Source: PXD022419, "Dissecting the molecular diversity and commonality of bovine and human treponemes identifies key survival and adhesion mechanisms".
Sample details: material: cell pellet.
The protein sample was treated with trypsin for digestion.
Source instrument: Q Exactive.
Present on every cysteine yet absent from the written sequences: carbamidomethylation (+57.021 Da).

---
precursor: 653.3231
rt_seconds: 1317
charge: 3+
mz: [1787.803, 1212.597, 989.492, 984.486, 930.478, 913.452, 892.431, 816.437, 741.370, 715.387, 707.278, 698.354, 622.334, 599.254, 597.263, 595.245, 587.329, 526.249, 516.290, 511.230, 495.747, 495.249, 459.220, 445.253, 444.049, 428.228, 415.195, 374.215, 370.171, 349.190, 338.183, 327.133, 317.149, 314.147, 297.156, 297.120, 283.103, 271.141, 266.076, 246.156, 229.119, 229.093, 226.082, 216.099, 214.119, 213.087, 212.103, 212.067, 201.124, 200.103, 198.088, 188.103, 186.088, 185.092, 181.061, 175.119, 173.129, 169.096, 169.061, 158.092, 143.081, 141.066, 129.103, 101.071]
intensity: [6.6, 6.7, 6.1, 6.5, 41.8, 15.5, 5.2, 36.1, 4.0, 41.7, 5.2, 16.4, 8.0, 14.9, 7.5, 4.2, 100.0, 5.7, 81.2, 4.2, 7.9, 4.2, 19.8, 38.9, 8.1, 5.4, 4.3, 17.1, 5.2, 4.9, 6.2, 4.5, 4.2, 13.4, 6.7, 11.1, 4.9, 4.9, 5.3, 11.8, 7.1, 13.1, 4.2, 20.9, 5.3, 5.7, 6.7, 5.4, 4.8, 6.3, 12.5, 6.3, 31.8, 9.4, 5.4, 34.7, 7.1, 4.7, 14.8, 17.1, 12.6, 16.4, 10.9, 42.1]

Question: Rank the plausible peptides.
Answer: ANQTNTVNNANTQAAAQAR
Estimated confidence: 0.99
Lower-ranked matches: none close

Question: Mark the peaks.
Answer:
587.329,y6
516.290,y5
101.071,imm. Q
930.478,y9
715.387,y7
445.253,y4
816.437,y8
175.119,y1
186.088,b2
216.099,int(TN)
158.092,a2
374.215,y3
698.354,y7-NH3
913.452,y9-NH3
169.061,b2-NH3
314.147,b3
229.093,int(NN)
143.081,int(AA)
198.088,int(TN-H2O)
246.156,y2
297.120,b3-NH3
173.129,int(TV-CO)
984.486,y10-NH3
188.103,int(TN-CO)
200.103,int(QA)
428.228,y4-NH3
214.119,int(VN)
271.141,int(QAA)
201.124,int(TV)
415.195,b4
511.230,b5-H2O
317.149,int(TNT)

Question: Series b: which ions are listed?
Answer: b2, b3 and b4.